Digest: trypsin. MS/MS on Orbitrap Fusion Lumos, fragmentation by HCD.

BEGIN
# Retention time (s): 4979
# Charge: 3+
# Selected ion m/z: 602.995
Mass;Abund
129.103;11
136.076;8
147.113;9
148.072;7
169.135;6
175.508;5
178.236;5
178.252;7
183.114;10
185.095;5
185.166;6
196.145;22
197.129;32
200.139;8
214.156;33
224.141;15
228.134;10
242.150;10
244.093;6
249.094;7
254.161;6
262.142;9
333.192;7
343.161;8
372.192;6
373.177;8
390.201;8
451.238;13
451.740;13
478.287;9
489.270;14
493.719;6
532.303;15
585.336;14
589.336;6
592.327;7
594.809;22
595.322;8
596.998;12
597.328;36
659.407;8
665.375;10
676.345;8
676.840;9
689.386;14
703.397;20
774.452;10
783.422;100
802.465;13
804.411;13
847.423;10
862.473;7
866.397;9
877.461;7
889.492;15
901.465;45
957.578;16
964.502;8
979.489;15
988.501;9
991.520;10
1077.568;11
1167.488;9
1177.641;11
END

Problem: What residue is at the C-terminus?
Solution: Lysine (K).

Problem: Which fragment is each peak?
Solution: y1 +K at 147.113, y2 +D at 262.142, y3 +Q at 390.201, y4 +V at 489.270, y6 +TV at 689.386, y7 +D at 804.411, y8 +P at 901.465, y8++ at 451.238, y9 +S at 988.501, y14++ at 783.422, b2 +QL at 242.150, y1-H2O at 129.103, y3-H2O at 372.192, y3-NH3 at 373.177, b2-H2O at 224.141, b4-NH3 at 478.287, b6-NH3 at 703.397, b7-NH3 at 802.465, b8-NH3 at 889.492, a2 at 214.156, prec-H2O+++ at 596.998, prec-NH3+++ at 597.328, internal SP at 185.095, internal QV-CO at 200.139, internal QV at 228.134, internal QD at 244.093, internal PR at 254.161, internal VQD at 343.161, internal PRPQVS at 665.375, y8++ iso1 at 451.740

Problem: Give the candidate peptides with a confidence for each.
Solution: QLPRPQVSPDTVVQDK
Chance of being right: 0.99

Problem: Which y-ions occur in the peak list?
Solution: y1, y2, y3, y4, y6, y7, y8, y9 and y14.

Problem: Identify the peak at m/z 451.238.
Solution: The ion at m/z 451.238 is y8++, corresponding to the last 8 residues (PDTVVQDK), charge 2+.

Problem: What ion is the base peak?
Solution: The ion y14++ accounts for m/z 783.422: the last 14 residues (PRPQVSPDTVVQDK), charge 2+.